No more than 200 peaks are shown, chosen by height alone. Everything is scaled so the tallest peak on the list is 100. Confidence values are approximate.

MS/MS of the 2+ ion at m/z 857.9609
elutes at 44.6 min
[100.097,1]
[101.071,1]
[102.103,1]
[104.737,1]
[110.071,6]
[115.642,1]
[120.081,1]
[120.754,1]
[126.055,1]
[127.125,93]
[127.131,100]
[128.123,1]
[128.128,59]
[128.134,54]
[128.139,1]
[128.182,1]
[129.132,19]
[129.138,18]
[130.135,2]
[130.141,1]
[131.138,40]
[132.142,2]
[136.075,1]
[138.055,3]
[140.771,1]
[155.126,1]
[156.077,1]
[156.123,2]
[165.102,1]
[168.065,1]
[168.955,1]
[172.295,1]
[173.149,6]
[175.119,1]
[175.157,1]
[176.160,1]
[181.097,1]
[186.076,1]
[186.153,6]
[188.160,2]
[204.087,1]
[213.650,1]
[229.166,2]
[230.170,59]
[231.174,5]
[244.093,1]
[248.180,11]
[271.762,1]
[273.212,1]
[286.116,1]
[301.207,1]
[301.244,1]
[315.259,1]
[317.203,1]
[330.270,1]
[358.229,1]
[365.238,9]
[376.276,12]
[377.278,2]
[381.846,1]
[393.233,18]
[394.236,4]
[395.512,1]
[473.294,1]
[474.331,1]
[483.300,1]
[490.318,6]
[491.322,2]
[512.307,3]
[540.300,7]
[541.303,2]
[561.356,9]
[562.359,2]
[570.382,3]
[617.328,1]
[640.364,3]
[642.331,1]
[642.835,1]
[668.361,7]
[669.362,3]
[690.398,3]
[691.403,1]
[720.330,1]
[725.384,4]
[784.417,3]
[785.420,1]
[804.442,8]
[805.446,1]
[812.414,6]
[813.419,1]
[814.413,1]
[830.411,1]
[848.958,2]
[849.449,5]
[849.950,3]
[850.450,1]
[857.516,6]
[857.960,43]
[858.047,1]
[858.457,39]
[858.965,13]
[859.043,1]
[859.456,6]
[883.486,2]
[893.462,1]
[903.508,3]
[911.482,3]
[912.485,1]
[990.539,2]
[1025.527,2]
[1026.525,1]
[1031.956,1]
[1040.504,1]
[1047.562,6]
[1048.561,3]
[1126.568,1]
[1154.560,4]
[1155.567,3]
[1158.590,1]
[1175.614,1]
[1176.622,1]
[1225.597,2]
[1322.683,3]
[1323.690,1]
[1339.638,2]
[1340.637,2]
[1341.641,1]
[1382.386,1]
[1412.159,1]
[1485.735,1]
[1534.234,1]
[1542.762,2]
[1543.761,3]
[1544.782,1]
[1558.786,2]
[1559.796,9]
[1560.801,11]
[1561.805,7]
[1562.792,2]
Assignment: (tmt)-YFQGSVNEANK(tmt) 99%
Mods: a TMT 6/10/11-plex tag on the N-terminus and a TMT 6/10/11-plex tag on K11
Formula: C71[13C]8H121N17[15N]2O23
Error: -1.1 ppm
Cleavages seen: 10 of 10
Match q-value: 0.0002
Fragment ions:
ion	m/z
y1	376.28
y2	490.32
y3	561.36
y4	690.40
y5	804.44
y6	903.51
y7	990.54
y8	1047.56
y9	1175.61
y10	1322.68
b1	393.23
b2	540.30
b3	668.36
b4	725.38
b5	812.41
b6	911.48
b7	1025.53
b8	1154.56
b9	1225.60
b10	1339.64
y2-NH3	473.29
y9-NH3	1158.59
b6-H2O	893.46
a1	365.24
a2	512.31
a3	640.36
a5	784.42
a6	883.49
a8	1126.57
prec-H2O(2+)	848.96
prec-NH3(2+)	849.45
prec(2+)	857.96
internal NE	244.09
imm(Q)	101.07
imm(F)	120.08
imm(Y)	136.08
cleaved tag	230.17
tag reporter	127.13
tag reporter	127.13
tag reporter	128.12
tag reporter	128.13
tag reporter	128.13
tag reporter	128.14
tag reporter	129.13
tag reporter	129.14
tag reporter	130.14
tag reporter	130.14
tag reporter	131.14
tag reporter M+1	132.14
cleaved tag M+1	231.17
y1 M+1	377.28
b1 M+1	394.24
y2 M+1	491.32
b2 M+1	541.30
y3 M+1	562.36
b3 M+1	669.36
y4 M+1	691.40
a5 M+1	785.42
y5 M+1	805.45
b5 M+1	813.42
prec-NH3(2+) M+1	849.95
prec-NH3(2+) M+2	850.45
prec(2+) M+1	858.46
prec(2+) M+2	858.97
b6 M+1	912.49
b7 M+1	1026.53
y8 M+1	1048.56
b8 M+1	1155.57
y9 M+1	1176.62
y10 M+1	1323.69
b10 M+1	1340.64
b10 M+2	1341.64

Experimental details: The sample was digested using trypsin. The instrument in this experiment was Q Exactive; ions were fragmented by HCD.